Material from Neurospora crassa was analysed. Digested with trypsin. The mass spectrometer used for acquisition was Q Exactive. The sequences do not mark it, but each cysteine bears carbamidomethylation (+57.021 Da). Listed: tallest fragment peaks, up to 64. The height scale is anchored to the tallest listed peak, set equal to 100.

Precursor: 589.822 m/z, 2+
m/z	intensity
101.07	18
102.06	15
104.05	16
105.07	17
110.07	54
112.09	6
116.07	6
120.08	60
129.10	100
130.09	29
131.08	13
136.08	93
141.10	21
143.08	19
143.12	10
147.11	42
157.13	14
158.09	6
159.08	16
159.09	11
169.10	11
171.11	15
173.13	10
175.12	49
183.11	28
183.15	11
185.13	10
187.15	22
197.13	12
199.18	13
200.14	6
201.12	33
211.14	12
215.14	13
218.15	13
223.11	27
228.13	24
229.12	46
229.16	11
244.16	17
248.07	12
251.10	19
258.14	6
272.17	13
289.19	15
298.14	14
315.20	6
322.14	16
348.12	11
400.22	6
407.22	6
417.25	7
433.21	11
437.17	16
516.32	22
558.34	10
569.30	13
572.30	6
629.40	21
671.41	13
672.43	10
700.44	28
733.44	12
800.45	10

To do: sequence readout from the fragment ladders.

In neutral form, the 2+ precursor at m/z 589.822 has a mass of 1177.629 Da.

y ladder, read from the C-terminal end, beginning with water plus a proton (19.018):
y1 147.11: +128.09 = K
y2 218.15: +71.04 = A
y3 289.19: +71.04 = A
y4 417.25: +128.06 = Q
y5 516.32: +99.07 = V
y6 629.40: +113.08 = L/I
y7 700.44: +71.04 = A
Step from the final y ion to the whole peptide (MH+): 478.20 = a gap (residues unknown)

What the steps support is <478.20>ALVQAAK; they leave the rest open. Any L could be I.

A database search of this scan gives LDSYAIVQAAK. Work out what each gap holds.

LDSY accounts for the 478.20 gap (calc. 478.206).
The peptide's calculated mass is 1177.634 Da.

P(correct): 99%
Fragment annotation:
ion	m/z
y(1)-H2O+	129.10
Imm-Y	136.08
b(2)+	229.12
y(1)+	147.11
a(2)+	201.12
y(1)-NH3+	130.09
y(7)+	700.44
y(5)+	516.32
y(6)+	629.40
Imm-Q	101.07
int(SYA)	322.14
int(DSYA)	437.17
y(3)+	289.19
b(3)-H2O+	298.14
y(2)+	218.15
y(4)+	417.25
y(2)-H2O+	200.14
y(4)-NH3+	400.22
y(6)++	315.20